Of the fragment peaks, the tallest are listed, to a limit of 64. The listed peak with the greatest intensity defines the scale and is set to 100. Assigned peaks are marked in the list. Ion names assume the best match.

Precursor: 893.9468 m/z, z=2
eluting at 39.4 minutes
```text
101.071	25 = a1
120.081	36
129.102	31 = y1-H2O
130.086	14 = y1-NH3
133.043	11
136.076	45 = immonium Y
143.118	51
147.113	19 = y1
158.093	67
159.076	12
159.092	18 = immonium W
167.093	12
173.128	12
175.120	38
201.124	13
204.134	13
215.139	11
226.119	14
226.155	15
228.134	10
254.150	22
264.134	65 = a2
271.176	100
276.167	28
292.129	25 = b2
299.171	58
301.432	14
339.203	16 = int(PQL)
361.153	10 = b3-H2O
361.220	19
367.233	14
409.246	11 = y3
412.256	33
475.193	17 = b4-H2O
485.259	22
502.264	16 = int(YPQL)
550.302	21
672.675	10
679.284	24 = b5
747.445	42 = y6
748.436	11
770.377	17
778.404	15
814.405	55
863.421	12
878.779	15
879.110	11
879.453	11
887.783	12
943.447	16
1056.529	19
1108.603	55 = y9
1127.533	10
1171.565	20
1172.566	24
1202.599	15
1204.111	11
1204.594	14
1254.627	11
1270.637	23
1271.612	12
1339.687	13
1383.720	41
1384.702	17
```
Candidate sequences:
- [+57.0215]-AYSNWPTYPQLYVK	0.40
Measured neutral mass: 1785.879 Da

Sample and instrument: The sample derives from Equus caballus. The study examines how the proteome and transcriptome of the equine embryo change during maternal recognition of pregnancy. Embryos were collected by uterine flushing from mares on days 10 to 13 after ovulation, and proteins were compared mainly between small (≤5 mm) and large (≥7 mm) embryos. Sample details: material: embryo (conceptus). The enzyme used for digestion was trypsin. For these measurements the instrument was Q Exactive HF and fragmentation was done by HCD.